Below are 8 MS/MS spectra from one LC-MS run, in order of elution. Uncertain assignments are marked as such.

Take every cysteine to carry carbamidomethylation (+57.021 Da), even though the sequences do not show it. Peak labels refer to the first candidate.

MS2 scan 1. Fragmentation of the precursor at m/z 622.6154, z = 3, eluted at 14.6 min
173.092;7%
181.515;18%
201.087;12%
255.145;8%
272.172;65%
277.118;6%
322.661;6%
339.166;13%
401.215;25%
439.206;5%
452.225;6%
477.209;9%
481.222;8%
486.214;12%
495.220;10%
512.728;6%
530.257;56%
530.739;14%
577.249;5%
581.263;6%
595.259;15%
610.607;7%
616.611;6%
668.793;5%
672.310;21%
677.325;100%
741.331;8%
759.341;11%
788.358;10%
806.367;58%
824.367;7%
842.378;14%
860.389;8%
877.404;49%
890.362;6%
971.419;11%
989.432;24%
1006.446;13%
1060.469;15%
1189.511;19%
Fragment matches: 989.432: b10, 495.220: b10 2+, 1060.469: b11, 530.739: b11 2+, 971.419: b10-H2O, 486.214: b10-H2O 2+, 616.611: precursor-H2O 3+
Sequence: QMERSGSGVGAGAESSEAR, low, 50%

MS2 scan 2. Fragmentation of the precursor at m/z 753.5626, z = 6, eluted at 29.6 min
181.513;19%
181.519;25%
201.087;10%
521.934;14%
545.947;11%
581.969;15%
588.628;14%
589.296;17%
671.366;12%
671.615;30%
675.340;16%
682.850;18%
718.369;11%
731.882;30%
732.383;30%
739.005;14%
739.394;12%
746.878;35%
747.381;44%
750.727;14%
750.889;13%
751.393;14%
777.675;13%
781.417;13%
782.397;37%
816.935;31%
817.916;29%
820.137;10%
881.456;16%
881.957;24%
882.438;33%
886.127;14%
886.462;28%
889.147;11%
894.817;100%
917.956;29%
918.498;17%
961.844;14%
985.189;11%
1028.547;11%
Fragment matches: none
Sequence: unidentified

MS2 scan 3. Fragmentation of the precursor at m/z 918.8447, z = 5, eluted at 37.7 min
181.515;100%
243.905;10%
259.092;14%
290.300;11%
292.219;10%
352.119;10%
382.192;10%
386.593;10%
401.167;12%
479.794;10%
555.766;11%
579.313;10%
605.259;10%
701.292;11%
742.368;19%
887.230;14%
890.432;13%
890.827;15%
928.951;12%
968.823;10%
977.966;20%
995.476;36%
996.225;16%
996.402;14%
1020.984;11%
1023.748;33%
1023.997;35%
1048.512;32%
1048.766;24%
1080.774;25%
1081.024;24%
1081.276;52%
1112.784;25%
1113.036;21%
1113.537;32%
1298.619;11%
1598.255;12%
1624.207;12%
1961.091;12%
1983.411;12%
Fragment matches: none
Sequence: unassigned

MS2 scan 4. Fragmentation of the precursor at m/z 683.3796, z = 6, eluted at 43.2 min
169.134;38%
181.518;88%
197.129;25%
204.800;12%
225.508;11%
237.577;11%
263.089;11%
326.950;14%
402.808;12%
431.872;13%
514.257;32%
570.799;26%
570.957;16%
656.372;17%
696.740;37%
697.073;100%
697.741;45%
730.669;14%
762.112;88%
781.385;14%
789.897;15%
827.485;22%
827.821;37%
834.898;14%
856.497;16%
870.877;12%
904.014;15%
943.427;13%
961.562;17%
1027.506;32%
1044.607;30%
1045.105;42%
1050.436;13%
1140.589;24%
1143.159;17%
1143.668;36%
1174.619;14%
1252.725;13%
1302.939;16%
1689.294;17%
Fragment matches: none
Sequence: unidentified

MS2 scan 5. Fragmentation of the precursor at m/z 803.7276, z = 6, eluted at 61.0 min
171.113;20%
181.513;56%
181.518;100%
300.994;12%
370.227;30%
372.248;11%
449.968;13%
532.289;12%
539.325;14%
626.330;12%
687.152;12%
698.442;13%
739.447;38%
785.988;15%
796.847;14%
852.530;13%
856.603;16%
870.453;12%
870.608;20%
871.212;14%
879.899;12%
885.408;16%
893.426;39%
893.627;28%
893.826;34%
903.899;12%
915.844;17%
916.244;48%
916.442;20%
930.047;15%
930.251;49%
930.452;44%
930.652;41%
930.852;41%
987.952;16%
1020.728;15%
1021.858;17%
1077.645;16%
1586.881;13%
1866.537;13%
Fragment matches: none
Sequence: no reliable match

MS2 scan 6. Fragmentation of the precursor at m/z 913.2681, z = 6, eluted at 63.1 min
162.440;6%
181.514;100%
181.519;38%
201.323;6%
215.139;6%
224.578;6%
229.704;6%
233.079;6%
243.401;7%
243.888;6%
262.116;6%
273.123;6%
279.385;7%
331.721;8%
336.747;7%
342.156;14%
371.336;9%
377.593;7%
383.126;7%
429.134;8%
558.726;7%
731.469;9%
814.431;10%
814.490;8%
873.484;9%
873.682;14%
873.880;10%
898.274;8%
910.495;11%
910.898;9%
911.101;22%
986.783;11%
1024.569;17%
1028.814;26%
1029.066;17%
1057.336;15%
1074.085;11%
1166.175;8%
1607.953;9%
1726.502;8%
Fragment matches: none
Sequence: unknown

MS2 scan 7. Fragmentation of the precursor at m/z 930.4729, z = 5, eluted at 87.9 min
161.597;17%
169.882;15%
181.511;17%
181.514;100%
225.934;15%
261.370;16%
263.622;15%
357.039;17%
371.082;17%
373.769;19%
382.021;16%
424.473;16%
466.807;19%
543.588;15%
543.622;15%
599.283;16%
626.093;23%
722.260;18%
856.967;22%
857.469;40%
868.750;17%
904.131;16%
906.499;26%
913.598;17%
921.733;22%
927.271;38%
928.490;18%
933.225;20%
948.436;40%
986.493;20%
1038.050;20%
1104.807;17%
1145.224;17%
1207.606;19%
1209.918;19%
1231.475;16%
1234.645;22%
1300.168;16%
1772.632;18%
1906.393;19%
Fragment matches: none
Sequence: no confident match

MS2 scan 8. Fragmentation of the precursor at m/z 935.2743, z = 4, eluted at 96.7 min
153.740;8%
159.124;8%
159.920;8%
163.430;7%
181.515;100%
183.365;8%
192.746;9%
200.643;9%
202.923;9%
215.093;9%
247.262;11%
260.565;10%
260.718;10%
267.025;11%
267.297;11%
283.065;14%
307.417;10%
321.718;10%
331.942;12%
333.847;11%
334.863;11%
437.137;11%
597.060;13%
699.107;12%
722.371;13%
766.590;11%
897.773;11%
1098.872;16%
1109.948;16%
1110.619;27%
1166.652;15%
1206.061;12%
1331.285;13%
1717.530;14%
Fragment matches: none
Sequence: not identified

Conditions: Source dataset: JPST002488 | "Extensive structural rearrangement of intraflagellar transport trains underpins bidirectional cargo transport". Sample species: Chlamydomonas reinhardtii. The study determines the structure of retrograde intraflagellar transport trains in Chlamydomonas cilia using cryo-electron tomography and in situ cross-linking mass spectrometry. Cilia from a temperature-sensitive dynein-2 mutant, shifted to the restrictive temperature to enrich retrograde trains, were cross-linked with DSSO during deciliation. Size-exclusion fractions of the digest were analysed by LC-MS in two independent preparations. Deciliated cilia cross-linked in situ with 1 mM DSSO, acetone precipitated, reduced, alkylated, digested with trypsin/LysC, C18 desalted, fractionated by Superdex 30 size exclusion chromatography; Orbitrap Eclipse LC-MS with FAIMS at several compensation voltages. Conditions of this sample: strain: CC-4422 (dhc1b-3, mt+); genotype: dhc1b-3 temperature-sensitive dynein-2 heavy chain mutant; material: cilia; treatment: 34 °C for 10 hours, in situ DSSO cross-linking; medium: Tris-acetate-phosphate (TAP); extract: DSSO cross-linked peptides, size exclusion chromatography fraction; fraction: SEC B2. The protease used was trypsin. What were the spectra measured on? Orbitrap Eclipse.